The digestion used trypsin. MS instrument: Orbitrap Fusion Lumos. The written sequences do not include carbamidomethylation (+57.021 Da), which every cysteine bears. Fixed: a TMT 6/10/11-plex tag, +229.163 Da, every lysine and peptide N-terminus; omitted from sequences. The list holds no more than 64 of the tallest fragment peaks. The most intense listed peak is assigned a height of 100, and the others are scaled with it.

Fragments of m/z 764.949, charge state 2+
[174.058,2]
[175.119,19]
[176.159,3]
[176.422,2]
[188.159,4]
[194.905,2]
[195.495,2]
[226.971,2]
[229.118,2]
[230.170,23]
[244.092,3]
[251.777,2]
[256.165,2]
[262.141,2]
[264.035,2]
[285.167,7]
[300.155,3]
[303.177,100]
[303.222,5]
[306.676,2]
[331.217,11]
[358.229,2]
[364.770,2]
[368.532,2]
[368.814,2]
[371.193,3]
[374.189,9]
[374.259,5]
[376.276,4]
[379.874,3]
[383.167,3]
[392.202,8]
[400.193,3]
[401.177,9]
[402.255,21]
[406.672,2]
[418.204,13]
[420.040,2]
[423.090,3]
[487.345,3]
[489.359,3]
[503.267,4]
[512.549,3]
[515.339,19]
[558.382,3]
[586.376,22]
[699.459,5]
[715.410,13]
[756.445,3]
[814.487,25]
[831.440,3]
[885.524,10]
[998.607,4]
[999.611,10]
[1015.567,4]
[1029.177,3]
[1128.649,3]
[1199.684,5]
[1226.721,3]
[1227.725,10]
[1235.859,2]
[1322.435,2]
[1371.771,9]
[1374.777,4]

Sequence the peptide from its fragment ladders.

The neutral mass calculated from the precursor m/z 764.949 and charge 2+ is 1527.883 Da.

y series (read from the C-terminus; start 19.018, water plus a proton):
y1 175.119: +156.101 = R
y2 303.177: +128.058 = Q
y3 418.204: +115.027 = maybe D
y(n) 715.410: +297.206 = residues not identified by this step
Gap from the last y ion to MH+: 813.48 = residues not identified by this step

b ions read from the N-terminal end; the starting point is a proton (1.007):
b1 331.217: +330.210 = T with the terminal +229.16
b2 402.255: +71.038 = A
b3 515.339: +113.084 = L/I
b4 586.376: +71.037 = A
b5 699.459: +113.083 = L/I
b6 814.487: +115.028 = D
b7 885.524: +71.037 = A
b8 998.607: +113.083 = L/I
b10 1226.721: +228.114 = a gap (could be D + L/I, or E + V, in either order)
Whole peptide (MH+, less water) minus the last b ion: 284.16 = a gap (could be Q + R, in either order)

Given the precursor mass, the b ion at 998.607 and the y ion at 418.204 break bonds that are 113.09 apart: L/I

These singly charged ions give only part of the sequence: TALALDALL[gap 115.027]QR. L is written for L/I.

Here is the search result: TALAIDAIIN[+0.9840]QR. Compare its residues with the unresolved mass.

Gap 115.027 -> N[+0.9840] (115.027)
Peptide mass: 1527.882 Da (calculated).

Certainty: almost certain, 99%
Ions assigned: 303.18 (y2), 814.49 (b6), 230.17 (tag ion), 586.38 (b4), 402.26 (b2), 515.34 (b3), 175.12 (y1), 418.20 (y3), 715.41 (y6), 331.22 (b1), 885.52 (b7), 401.18 (y3-NH3), 285.17 (y2-H2O), 303.22 (a1), 374.26 (a2), 699.46 (b5), 998.61 (b8), 558.38 (a4), 300.16 (int. AID), 244.09 (int. N[+0.9840]Q), 1226.72 (b10), 487.35 (a3), 400.19 (y3-H2O), 371.19 (int. AIDA), 229.12 (int. ID), 256.17 (int. ALA)